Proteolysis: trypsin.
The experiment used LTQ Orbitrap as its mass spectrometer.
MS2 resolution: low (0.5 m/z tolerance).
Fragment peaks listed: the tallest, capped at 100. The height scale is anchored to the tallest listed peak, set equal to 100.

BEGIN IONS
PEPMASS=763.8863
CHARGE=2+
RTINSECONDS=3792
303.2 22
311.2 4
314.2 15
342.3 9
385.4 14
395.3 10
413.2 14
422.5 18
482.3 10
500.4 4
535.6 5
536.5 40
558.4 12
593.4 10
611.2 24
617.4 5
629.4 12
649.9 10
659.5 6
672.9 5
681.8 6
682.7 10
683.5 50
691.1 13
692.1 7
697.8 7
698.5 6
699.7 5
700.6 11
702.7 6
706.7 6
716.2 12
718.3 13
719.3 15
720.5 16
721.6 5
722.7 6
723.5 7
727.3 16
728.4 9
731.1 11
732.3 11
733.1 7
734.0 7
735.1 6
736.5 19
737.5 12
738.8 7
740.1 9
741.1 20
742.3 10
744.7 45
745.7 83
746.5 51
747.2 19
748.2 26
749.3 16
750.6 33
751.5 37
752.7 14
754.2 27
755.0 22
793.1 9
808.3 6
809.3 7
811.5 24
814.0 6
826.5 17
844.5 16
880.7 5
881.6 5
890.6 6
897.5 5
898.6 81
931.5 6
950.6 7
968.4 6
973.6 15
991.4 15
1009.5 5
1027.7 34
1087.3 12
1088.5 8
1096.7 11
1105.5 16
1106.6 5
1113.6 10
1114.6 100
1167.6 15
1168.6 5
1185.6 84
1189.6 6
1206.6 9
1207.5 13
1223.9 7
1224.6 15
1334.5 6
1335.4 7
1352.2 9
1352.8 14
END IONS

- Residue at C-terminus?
  Arginine, written R.

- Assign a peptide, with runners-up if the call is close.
  GGGGIASESQFNLQR[Label:13C(6)], probability 99%

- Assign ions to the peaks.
  422.5 [y3] | 536.5 [y4] | 683.5 [y5] | 811.5 [y6] | 898.6 [y7] | 1027.7 [y8] | 1114.6 [y9] | 1185.6 [y10] | 593.4 [y10^2] | 649.9 [y11^2] | 342.3 [b5] | 413.2 [b6] | 500.4 [b7] | 629.4 [b8] | 716.2 [b9] | 844.5 [b10] | 991.4 [b11] | 1105.5 [b12] | 881.6 [y7-NH3] | 1009.5 [y8-H2O] | 1096.7 [y9-H2O] | 395.3 [b6-H2O] | 482.3 [b7-H2O] | 611.2 [b8-H2O] | 826.5 [b10-H2O] | 973.6 [b11-H2O] | 314.2 [a5] | 385.4 [a6] | 1106.6 [b12 M+1]

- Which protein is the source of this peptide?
  Pre-mRNA-splicing factor PRP11 (PRP11, Q07350), residues 12 to 26.

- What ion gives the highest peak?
  For m/z 1114.6, the assignment is y9: the last 9 residues (SESQFNLQR), charge 1+.

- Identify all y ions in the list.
  y3, y4, y5, y6, y7, y8, y9, y10 and y11.

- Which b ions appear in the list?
  b5, b6, b7, b8, b9, b10, b11 and b12.